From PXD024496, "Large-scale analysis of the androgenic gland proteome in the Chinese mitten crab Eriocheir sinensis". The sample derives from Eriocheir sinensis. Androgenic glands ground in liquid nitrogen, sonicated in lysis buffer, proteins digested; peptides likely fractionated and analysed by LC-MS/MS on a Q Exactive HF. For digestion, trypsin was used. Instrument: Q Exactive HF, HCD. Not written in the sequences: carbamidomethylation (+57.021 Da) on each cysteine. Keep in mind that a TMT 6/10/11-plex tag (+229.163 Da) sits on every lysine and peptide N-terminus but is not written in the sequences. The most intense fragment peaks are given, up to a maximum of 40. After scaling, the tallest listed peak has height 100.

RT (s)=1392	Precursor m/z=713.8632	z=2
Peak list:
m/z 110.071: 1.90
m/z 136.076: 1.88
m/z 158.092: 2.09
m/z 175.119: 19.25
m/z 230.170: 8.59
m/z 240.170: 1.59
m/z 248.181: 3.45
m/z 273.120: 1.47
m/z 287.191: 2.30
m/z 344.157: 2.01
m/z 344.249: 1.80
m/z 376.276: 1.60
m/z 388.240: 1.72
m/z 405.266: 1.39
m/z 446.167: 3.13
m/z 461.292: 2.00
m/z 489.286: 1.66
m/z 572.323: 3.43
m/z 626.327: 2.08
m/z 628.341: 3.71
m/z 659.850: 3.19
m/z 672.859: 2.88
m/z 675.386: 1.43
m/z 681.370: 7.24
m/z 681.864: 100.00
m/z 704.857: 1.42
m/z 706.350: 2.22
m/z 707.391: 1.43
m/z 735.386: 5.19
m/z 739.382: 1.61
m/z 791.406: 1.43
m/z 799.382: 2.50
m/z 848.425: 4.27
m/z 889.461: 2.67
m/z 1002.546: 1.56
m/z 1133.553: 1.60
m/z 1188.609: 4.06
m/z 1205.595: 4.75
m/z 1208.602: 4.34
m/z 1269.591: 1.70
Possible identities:
- GTTM(ox)YPGIADR [high]
Modified residues: oxidation on M4
Calculated mass: 1425.7125 Da
Error: -0.5 ppm
Explained intensity: 76%
Bond coverage: 6 of 10
Observed mass: 1425.712 Da
Peptide ends: one end was not made by the enzyme
Stretches of unproven order: P6-D10
Marked peaks:
parent-CH4SO^2+: 681.864
y1: 175.119
tag ion: 230.170
b5-CH4SO: 735.386
b10-CH4SO: 1188.609
y6: 628.341
b4-CH4SO: 572.323
b7-CH4SO: 889.461
b5: 799.382
b1: 287.191
y1-NH3: 158.092
y3-NH3: 344.157
a3: 461.292
imm(Y): 136.076
b2: 388.240
b3: 489.286
b8-CH4SO: 1002.546
y2-NH3: 273.120
y7: 791.406
parent-H2O^2+: 704.857